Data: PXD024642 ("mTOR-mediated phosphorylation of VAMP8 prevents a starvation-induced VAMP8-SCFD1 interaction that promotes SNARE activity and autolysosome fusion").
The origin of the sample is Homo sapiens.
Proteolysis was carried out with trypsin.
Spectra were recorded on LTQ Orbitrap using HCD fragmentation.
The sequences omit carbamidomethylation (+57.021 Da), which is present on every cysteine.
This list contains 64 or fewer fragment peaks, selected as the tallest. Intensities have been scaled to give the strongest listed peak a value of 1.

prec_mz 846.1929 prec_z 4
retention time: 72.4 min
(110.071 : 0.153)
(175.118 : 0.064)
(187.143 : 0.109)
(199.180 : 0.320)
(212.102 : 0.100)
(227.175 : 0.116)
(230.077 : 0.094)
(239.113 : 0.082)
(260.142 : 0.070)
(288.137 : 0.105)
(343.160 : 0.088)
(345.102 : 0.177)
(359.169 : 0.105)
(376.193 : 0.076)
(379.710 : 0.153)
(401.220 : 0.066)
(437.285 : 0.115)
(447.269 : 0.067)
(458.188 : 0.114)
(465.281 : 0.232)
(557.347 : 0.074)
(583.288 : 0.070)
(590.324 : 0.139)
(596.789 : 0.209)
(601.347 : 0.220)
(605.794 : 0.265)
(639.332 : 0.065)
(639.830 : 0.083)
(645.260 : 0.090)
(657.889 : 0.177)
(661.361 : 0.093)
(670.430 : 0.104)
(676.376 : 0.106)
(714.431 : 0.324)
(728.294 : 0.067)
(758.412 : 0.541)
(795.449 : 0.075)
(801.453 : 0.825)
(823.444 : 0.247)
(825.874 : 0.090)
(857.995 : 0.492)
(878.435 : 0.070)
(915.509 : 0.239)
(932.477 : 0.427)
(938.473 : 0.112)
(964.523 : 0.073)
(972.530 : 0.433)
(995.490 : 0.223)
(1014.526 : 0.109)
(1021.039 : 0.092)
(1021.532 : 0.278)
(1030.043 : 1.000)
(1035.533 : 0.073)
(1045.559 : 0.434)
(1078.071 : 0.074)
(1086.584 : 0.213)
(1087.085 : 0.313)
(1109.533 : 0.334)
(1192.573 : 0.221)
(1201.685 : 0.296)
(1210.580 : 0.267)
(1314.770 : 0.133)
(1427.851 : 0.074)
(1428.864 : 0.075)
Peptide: (me2)-IITHPNFNGNTLDNDIM(ox)LIK(me2)LSSPATLNSR [long shot, 35%]
Observed mass: 3380.742 Da
Ion assignments:
m/z 175.12: y1+ +R
m/z 376.19: y3+ +NS
m/z 590.32: y5+ +TL
m/z 661.36: y6+ +A
m/z 758.41: y7+ +P
m/z 379.71: y7++
m/z 932.48: y9+ +SS
m/z 1045.56: y10+ +L
m/z 1201.69: y11+ +K(me2)
m/z 601.35: y11++
m/z 1314.77: y12+ +I
m/z 657.89: y12++
m/z 1427.85: y13+ +L
m/z 714.43: y13++
m/z 359.17: y3-NH3+
m/z 343.16: internal LDN
m/z 345.10: internal DND
m/z 458.19: internal LDND
m/z 110.07: H immonium
m/z 1428.86: y13+ isotope